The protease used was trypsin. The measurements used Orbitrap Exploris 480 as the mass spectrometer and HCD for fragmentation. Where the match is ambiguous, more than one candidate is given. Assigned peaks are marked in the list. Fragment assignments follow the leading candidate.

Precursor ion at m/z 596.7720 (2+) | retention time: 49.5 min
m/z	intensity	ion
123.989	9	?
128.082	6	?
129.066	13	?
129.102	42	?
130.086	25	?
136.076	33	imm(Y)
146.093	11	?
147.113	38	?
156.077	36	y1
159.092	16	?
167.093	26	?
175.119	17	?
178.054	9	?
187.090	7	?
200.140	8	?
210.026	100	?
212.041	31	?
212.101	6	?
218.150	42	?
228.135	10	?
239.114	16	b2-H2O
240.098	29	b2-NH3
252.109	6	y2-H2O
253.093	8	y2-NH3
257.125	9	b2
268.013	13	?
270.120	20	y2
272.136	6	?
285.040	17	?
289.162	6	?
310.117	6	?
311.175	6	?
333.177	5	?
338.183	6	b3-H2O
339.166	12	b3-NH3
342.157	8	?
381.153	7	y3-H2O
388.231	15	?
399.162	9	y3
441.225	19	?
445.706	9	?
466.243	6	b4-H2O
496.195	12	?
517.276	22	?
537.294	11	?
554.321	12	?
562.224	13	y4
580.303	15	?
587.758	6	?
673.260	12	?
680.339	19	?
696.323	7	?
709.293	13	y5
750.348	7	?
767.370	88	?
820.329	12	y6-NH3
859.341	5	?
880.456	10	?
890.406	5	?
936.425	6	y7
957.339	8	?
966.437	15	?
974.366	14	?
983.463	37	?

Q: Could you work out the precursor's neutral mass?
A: Take the m/z, subtract 1.00728, multiply what remains by 2, and you get 1191.529 Da.

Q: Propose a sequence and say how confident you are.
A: QQVQFYENH 0.99

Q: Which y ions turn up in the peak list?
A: y1, y2, y3, y4, y5 and y7.